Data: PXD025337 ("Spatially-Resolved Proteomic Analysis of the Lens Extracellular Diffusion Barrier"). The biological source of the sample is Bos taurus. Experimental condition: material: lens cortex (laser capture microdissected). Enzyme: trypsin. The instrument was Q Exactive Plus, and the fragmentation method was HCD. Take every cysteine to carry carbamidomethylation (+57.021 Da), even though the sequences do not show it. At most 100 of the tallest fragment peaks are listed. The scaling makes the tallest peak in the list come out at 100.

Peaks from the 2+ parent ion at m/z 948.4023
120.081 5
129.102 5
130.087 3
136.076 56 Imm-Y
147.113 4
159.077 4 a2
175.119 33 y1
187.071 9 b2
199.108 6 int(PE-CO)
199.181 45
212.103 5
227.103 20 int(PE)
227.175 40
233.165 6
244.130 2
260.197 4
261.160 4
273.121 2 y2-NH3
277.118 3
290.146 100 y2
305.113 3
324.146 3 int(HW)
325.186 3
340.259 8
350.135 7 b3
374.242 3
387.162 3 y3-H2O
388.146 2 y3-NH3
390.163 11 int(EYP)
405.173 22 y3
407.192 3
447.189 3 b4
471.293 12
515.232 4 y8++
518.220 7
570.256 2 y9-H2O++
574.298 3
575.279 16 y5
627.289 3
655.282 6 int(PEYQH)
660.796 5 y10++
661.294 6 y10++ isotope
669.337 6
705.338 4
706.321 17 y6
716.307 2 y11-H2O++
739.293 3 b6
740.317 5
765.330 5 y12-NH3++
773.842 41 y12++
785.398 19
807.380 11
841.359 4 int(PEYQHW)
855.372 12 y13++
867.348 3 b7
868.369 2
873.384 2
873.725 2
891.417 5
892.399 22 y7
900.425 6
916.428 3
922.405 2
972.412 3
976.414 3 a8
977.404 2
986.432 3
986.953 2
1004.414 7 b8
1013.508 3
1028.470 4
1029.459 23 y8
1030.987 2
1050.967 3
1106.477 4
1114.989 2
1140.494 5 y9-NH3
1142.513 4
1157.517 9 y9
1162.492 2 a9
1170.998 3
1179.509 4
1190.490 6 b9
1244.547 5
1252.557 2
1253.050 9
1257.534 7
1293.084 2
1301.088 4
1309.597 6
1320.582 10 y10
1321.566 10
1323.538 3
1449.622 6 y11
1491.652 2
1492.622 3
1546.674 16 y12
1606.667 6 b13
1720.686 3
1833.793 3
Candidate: GEYPEYQHWMGLN[Deamidated]DR, 99%
PTMs: deamidation on N13 | Theoretical neutral mass: 1894.7944 Da | Cleavages seen: 12 of 14 | Neutral mass: 1894.790 Da